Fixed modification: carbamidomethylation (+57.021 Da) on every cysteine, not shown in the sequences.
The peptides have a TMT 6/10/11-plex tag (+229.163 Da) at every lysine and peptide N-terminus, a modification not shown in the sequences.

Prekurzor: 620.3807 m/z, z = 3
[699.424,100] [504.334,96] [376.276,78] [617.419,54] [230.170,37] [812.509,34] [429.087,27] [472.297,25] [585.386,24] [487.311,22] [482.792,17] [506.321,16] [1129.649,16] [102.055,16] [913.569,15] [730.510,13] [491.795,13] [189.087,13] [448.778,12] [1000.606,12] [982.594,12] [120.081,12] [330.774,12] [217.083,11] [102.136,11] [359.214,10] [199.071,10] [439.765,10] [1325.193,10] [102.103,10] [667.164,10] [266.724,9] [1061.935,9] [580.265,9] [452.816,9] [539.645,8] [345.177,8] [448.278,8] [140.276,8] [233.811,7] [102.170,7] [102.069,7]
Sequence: EILNLTSELLQK (confidence 99%)
Modifications: only the fixed ones; Molecular formula: C78[13C]8H149N17[15N]2O25; Precursor error: +1.2 ppm; Observed mass: 1858.120 Da; Residues the ladder does not order: none
Labelled peaks: 699.42 -> b4 | 504.33 -> y2 | 376.28 -> y1 | 617.42 -> y3 | 230.17 -> cleaved tag | 812.51 -> b5 | 472.30 -> b2 | 585.39 -> b3 | 487.31 -> y2-NH3 | 1129.65 -> b8 | 102.06 -> immonium E | 913.57 -> b6 | 730.51 -> y4 | 189.09 -> int(TS) | 1000.61 -> b7 | 982.59 -> b7-H2O | 217.08 -> int(SE) | 359.21 -> b1 | 199.07 -> int(SE-H2O)

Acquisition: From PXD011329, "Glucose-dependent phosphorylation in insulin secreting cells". Organism(s): Rattus norvegicus. The study asks how glucose stimulation changes protein phosphorylation and kinase activity over time in insulin-secreting rat beta-cells. INS-1E cells were exposed to high glucose (16.7 mM) or kept at low glucose (2.5 mM) for 5, 30 and 60 min. Samples were TMT10plex-multiplexed, so each run holds several conditions, and both phospho-enriched and non-enriched fractions were analysed. The protease here was trypsin. Instrument of acquisition: LTQ Orbitrap Elite.